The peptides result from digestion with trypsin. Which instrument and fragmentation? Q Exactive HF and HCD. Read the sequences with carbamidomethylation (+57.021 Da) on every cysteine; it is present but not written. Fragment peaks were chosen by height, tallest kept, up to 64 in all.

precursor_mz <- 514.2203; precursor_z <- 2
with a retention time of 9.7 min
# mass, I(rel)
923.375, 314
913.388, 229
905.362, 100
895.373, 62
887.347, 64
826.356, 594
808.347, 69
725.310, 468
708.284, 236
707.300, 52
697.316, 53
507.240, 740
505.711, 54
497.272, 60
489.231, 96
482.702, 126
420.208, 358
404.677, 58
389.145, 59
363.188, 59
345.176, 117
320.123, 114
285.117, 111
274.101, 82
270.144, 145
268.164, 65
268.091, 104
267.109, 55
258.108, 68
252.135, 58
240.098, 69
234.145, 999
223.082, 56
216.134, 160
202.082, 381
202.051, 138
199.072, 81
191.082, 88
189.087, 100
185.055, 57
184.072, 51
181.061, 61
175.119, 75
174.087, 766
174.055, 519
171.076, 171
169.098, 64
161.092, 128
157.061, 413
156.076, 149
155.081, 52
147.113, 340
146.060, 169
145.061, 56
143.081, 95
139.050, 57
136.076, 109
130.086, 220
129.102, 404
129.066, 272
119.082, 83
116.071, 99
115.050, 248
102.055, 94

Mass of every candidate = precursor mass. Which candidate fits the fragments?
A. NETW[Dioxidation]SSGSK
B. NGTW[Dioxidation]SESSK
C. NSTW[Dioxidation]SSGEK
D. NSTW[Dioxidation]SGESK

D.

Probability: 90%
Labelled peaks:
234.145 → y2
174.087 → a2
507.240 → y5
826.356 → y7
725.310 → y6
129.102 → y1-H2O
202.082 → b2
420.208 → y4
147.113 → y1
708.284 → y6-NH3
913.388 → y8
130.086 → y1-NH3
171.076 → internal-ST-H2O
216.134 → y2-H2O
161.092 → internal-ST-CO
345.176 → y3-H2O
320.123 → internal-TW[Dioxidation]
285.117 → b3-H2O
189.087 → internal-ST
489.231 → y5-H2O
102.055 → immonium E
274.101 → internal-SGE
808.347 → y7-H2O
895.373 → y8-H2O
363.188 → y3
404.677 → y7-H2O²⁺
185.055 → b2-NH3
145.061 → internal-SG
505.711 → precursor-NH3²⁺
707.300 → y6-H2O
184.072 → b2-H2O